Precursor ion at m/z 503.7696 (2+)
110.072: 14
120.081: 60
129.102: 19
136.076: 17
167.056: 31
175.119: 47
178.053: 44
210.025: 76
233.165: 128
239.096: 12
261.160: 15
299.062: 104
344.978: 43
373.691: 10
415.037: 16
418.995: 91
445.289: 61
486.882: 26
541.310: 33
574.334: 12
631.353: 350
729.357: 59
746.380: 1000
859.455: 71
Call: FLDGVAASAR (99%)
PTMs: none | Chemical formula: C44H71N13O14 | Monoisotopic mass: 1005.5243 Da | Precursor error: +0.3 ppm | Matched intensity: 72% | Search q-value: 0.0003 | Protein match: Uncharacterized protein (CHLRE_01g026300v5, A0A2K3E6G1) | Species: Chlamydomonas reinhardtii | Precursor neutral mass: 1005.525 Da | Order taken from the database: F1-L2, V5-A9
Annotated peaks: 175.119 (y1), 574.334 (y6), 631.353 (y7), 746.380 (y8), 373.691 (y8++), 261.160 (b2), 729.357 (y8-NH3), 233.165 (a2), 120.081 (Imm-F)

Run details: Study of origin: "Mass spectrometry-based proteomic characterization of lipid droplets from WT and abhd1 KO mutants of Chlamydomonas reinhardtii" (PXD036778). The sample analysed here came from Chlamydomonas reinhardtii. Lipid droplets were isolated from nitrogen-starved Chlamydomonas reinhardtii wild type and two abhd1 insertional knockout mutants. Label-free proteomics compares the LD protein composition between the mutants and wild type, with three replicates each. Conditions of this sample: material: isolated lipid droplets; treatment: nitrogen starvation; genotype: abhd1-1 knockout. Enzyme: trypsin. Data were collected on Q Exactive HF.